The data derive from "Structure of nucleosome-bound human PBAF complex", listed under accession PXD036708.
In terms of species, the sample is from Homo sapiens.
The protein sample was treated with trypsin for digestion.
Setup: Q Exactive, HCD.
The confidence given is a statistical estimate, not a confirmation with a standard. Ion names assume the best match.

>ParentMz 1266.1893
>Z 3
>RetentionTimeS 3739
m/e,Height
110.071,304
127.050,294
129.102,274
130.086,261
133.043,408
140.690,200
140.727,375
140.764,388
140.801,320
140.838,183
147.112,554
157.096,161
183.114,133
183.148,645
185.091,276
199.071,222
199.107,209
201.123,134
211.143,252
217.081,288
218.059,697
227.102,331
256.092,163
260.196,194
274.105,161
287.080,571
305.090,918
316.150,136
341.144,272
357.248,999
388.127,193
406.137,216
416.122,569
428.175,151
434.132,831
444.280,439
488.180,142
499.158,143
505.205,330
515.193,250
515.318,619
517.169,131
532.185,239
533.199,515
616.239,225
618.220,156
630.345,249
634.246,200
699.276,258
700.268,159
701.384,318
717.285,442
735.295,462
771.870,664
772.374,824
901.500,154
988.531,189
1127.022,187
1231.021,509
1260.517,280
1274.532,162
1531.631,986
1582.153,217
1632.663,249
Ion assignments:
147.112,y_1
260.196,y_2
357.248,y_3
444.280,y_4
515.318,y_5
630.345,y_6
701.384,y_7
901.500,y_9
988.531,y_10
1231.021,y_23++
1274.532,y_24++
1531.631,y_29++
1582.153,y_30++
218.059,b_2
305.090,b_3
434.132,b_4
533.199,b_5
634.246,b_6
735.295,b_7
129.102,y_1-H2O
130.086,y_1-NH3
287.080,b_3-H2O
416.122,b_4-H2O
515.193,b_5-H2O
616.239,b_6-H2O
717.285,b_7-H2O
133.043,a_1
406.137,a_4
505.205,a_5
1260.517,precursor-NH3+++
157.096,int SP-CO
183.148,int PI-CO
185.091,int SP
199.071,int SE-H2O
199.107,int TP
201.123,int VT
211.143,int PI
217.081,int SE
227.102,int PE
316.150,int SEV
341.144,int PEN
428.175,int PENS
499.158,int DMHD
532.185,int PGMMD
110.071,immonium H
Plausible peptides:
* C(+57.02)GSEVTTPENSSSPGMMDMHDDNSNQSSIADASPIK (confidence 90%)
Mods: carbamidomethylation on C1
Molecular formula: C149H238N44O64S4
Theoretical neutral mass: 3795.5604 Da
Precursor error: -3.8 ppm
From protein: B-cell CLL/lymphoma 7 protein family member A (BCL7A, Q4VC05)
Observed mass: 3795.546 Da
Order not shown by the fragments: C1-G2, P8-S12, P14-Q26, S28-I29